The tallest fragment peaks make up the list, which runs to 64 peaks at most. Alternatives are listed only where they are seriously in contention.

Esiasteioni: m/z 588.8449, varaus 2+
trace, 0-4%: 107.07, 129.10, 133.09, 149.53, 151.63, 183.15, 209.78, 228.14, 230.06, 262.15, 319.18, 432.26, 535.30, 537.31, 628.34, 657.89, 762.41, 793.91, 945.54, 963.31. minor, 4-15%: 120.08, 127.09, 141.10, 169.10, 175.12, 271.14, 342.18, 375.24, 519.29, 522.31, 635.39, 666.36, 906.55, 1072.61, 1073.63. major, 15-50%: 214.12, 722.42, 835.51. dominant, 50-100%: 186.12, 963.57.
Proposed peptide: NVGALSLFLSR, almost certain
PTMs: none
Molecular formula: C53H89N15O15
Theoretical neutral mass: 1175.6663 Da
Precursor mass error: +7.6 ppm
Matched intensity: 79%
Bond coverage: 9 of 10
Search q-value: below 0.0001
Ion assignments: y1 (175.12); y2 (262.15); y3 (375.24); y4 (522.31); y5 (635.39); y6 (722.42); y7 (835.51); y8 (906.55); y9 (963.57); b2 (214.12); b3 (271.14); b4 (342.18); a2 (186.12); internal-VGA (228.14); Imm-F (120.08)

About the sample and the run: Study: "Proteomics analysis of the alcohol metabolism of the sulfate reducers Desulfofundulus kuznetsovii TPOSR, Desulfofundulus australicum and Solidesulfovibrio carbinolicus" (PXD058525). Sample details: material: cells; genotype: wild type; treatment: electron donor: ethanol; dose: 20 mM; medium: sulfate basal medium with cobalt and vitamin B12; time: mid-exponential phase. Digestion: trypsin. Instrument: Orbitrap Exploris 480 (fragmentation by HCD).